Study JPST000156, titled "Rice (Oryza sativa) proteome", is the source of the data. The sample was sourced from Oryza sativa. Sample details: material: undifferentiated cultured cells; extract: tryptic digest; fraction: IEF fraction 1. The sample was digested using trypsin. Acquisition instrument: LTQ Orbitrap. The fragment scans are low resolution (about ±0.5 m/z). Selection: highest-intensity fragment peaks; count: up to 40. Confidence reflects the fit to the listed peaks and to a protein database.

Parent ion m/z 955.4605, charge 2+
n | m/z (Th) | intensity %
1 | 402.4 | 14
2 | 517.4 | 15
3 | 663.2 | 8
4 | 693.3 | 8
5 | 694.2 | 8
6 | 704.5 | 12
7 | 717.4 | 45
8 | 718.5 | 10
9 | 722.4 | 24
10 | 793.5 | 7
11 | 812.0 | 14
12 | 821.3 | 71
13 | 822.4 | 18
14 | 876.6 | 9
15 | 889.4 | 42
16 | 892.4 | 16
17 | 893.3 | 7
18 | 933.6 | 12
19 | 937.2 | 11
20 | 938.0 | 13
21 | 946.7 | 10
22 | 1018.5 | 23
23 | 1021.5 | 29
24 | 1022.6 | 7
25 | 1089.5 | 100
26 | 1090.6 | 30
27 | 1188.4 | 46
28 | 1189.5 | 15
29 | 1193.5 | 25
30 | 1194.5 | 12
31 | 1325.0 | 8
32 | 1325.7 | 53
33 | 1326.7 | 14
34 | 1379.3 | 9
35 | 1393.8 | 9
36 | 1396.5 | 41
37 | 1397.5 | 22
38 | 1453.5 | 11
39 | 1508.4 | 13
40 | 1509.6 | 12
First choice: TGELIAHVAEGDAEDINR
Probability: 99%
Modified residues: none | Calculated monoisotopic mass: 1908.9177 Da | Error: -5.9 ppm | Bond coverage: 11 of 17 | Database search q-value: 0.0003 | Protein: Aldehyde dehydrogenase ALDH2b (Os06g0270900, A3BAJ7) | Location: 93-110 | Observed mass: 1908.906 Da | Order taken from the database: T1-G2, G11-D12, A13-E14, I16-R18
Fragment assignments:
| m/z | ion |
|---|---|
| 402.4 | y3 |
| 517.4 | y4 |
| 717.4 | y6 |
| 889.4 | y8 |
| 1018.5 | y9 |
| 1089.5 | y10 |
| 1188.4 | y11 |
| 1325.7 | y12 |
| 663.2 | y12^2+ |
| 1396.5 | y13 |
| 812.0 | y15^2+ |
| 876.6 | y16^2+ |
| 722.4 | b7 |
| 821.3 | b8 |
| 892.4 | b9 |
| 1021.5 | b10 |
| 1193.5 | b12 |
| 1393.8 | b14 |
| 1508.4 | b15 |
| 704.5 | b7-18 |
| 793.5 | a8 |
| 946.7 | prec-18^2+ |
| 718.5 | y6 13C |
| 822.4 | b8 13C |
| 893.3 | b9 13C |
| 1022.6 | b10 13C |
| 1090.6 | y10 13C |
| 1189.5 | y11 13C |
| 1194.5 | b12 13C |
| 1326.7 | y12 13C |
| 1397.5 | y13 13C |